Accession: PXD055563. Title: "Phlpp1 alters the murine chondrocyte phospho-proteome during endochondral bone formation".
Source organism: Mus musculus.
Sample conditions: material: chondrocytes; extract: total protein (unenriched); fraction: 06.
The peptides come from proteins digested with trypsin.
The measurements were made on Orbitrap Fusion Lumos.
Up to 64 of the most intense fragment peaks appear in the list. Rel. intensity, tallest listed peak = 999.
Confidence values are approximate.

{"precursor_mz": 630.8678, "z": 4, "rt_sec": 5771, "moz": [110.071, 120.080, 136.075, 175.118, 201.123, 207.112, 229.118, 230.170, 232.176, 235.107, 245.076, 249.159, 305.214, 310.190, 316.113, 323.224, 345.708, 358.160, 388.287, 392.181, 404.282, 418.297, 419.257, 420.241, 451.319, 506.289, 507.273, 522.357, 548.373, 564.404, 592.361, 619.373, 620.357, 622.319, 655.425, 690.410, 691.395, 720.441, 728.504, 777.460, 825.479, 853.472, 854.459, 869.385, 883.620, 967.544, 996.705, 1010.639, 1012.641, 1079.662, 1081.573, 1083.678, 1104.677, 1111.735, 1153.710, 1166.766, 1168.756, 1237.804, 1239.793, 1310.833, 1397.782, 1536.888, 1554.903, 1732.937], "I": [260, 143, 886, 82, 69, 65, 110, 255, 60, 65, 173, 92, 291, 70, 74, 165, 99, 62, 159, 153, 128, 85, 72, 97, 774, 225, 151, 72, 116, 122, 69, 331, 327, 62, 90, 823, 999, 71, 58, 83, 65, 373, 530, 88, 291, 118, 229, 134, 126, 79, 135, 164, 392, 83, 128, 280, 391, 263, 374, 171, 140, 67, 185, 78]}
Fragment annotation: immonium Y (136.075) | internal SI (201.123) | internal AY-CO (207.112) | internal LD (229.118) | internal AY (235.107) | internal DE (245.076) | intact tag (305.214) | internal DEA (316.113) | internal LDE (358.160) | internal YLD (392.181) | b1 (419.257) | y1 (451.319) | b2 (506.289) | b3 (619.373) | b4 (690.410) | y8(2+) (720.441) | a5 (825.479) | b5 (853.472) | y2 (883.620) | y3 (996.705) | y4 (1111.735) | y5 (1168.756) | y6 (1239.793) | y7 (1310.833) | y9-H2O (1536.888) | y9 (1554.903)
Best hit: [TMTpro]-NSIAYLDEAAGN[Deamidated]LK[TMTpro]K[TMTpro]
Confidence: 99%
Not ruled out: none close
Modifications: a TMTpro tag on the N-terminus, deamidation on N12, a TMTpro tag on K14 and a TMTpro tag on K15; Formula: C94[13C]21H189N21[15N]6O34; Precursor mass error: +0.2 ppm; Intensity explained: 50%; Bond coverage: 14 of 14; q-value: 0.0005; Protein: Collagen alpha-1(II) chain (Col2a1, P28481); Protein positions: 1395-1409; Order not fixed by the main ion series: none